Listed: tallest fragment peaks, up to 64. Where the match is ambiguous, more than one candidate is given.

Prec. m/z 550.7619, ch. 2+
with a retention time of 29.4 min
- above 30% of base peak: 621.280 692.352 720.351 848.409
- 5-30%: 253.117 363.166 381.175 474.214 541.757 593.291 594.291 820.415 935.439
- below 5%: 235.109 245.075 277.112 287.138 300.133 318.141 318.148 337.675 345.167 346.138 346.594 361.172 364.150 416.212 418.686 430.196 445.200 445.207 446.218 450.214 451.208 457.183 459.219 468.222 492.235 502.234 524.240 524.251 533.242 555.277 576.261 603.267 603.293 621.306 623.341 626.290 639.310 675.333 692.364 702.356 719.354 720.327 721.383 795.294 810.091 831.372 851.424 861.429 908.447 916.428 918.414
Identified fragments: y2+ +SF 253.117, y3+ +Q 381.175, b3+ +RGM 345.167, b4+ +E 474.214, b5+ +F 621.280, b6+ +V 720.351, b7+ +Q 848.409, b8+ +S 935.439, b8++ 468.222, y2-H2O+ 235.109, y3-H2O+ 363.166, y3-NH3+ 364.150, b4-NH3+ 457.183, b5-H2O+ 603.267, b7-NH3+ 831.372, b8-NH3+ 918.414, b8-H2O++ 459.219, a4+ 446.218, a6+ 692.352, a7+ 820.415, precursor-H2O++ 541.757
Top candidate: RGMEFVQSF
Reliability: almost certain, 99%
Modifications: none | Formula: C49H73N13O14S | Monoisotopic mass: 1099.5121 Da | Precursor mass error: -2.6 ppm | Protein match: E3 ubiquitin-protein ligase RNF213 (Rnf213, E9Q555) | Taxon: Mus musculus | Neutral mass: 1099.509 Da | Order not fixed by the main ion series: R1-M3

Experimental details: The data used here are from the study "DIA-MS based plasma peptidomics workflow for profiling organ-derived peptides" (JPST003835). Species of origin: Mus musculus. Endogenous peptide extraction from mouse plasma (6 µL equivalent) and organs (400 µg equivalent); timsTOF HT LC-MS with DDA and DIA acquisition; some liver DDA runs compare precursor charge ranges 1-5 and 2-5. Conditions of this sample: material: plasma; extract: endogenous peptide extract. Was there a digestion step? No, the peptides were measured without protease treatment. Spectra were acquired on timsTOF HT.